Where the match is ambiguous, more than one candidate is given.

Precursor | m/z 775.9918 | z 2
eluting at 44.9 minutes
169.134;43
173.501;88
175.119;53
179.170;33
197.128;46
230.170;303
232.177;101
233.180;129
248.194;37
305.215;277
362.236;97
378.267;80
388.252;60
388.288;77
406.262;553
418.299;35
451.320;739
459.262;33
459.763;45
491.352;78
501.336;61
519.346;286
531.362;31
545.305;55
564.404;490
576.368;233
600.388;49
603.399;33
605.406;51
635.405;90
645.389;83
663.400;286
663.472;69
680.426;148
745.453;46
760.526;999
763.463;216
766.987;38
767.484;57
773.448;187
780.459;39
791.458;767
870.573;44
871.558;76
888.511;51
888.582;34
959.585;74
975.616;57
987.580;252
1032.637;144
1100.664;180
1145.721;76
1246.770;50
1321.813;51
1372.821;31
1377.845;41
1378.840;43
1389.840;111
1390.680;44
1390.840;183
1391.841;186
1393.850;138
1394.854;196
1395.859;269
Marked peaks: y1 (451.32); y2 (564.40); y3 (663.47); y4 (760.53); y5 (888.58); y6 (975.62); y7 (1032.64); y8 (1145.72); b1 (406.26); b2 (519.35); b3 (576.37); b4 (663.40); b5 (791.46); b6 (888.51); b7 (987.58); b8 (1100.66); y5-NH3 (871.56); b2-H2O (501.34); b4-H2O (645.39); b5-H2O (773.45); a1 (378.27); a2 (491.35); a4 (635.41); a5 (763.46); a7 (959.59); prec-H2O++ (766.99); prec-NH3++ (767.48); internal-PV-CO (169.13); internal-PV (197.13); cleaved tag (305.22)
Proposed peptide: [+304.2071]-TLGSQPVLK[+304.2071]
ID confidence: very high, 99%
Chemical formula: C58[13C]14H125N13[15N]4O19 | Calculated mass: 1549.9689 Da | Precursor error: +0.1 ppm | Bond coverage: 8 of 8 | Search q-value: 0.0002 | Measured neutral mass: 1549.969 Da | Residues the ladder does not order: none

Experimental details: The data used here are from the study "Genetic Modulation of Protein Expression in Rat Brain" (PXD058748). The sample derives from Rattus norvegicus. The sample: material: whole brain. Protein digestion was performed with trypsin. The peptide ions were fragmented by HCD; the mass spectrometer was Orbitrap Fusion.